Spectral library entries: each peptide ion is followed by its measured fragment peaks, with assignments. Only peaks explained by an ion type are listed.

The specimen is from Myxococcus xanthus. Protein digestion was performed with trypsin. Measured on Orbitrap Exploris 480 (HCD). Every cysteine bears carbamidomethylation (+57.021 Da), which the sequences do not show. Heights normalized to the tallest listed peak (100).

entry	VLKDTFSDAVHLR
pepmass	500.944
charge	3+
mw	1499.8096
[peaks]
288.2020 ... 31 = y(2)
399.2180 ... 17 = y(7)^2
425.2642 ... 87 = y(3)
430.2270 ... 33 = y(11)^3
467.9239 ... 20 = y(12)^3
472.7519 ... 19 = y(8)^2
524.3347 ... 32 = y(4)
580.7888 ... 35 = y(10)^2
595.3680 ... 44 = y(5)
635.8263 ... 19 = y(11)-18^2
636.3322 ... 29 = y(11)-17^2
644.8369 ... 100 = y(11)^2
701.3762 ... 20 = y(12)^2
710.3975 ... 35 = y(6)
797.4277 ... 66 = y(7)
944.4918 ... 30 = y(8)
1045.5372 ... 19 = y(9)
1160.5762 ... 27 = y(10)
END
Estimated confidence: very high, 99%

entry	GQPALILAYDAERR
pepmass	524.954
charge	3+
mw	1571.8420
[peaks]
266.1536 ... 3 = y(4)^2
282.1809 ... 11 = internal-PAL
331.2205 ... 4 = y(2)
395.2650 ... 5 = internal-PALI
440.7176 ... 3 = y(7)^2
463.2631 ... 11 = y(12)^3
463.5960 ... 14 = y(12)^3 13C
497.2585 ... 11 = y(8)^2
531.3006 ... 7 = y(4)
553.8026 ... 12 = y(9)^2
610.3448 ... 21 = y(10)^2
645.8632 ... 18 = y(11)^2
694.3883 ... 100 = y(12)^2
809.3880 ... 3 = y(6)
976.4944 ... 3 = y(8)-17
END
Estimated confidence: very high, 99%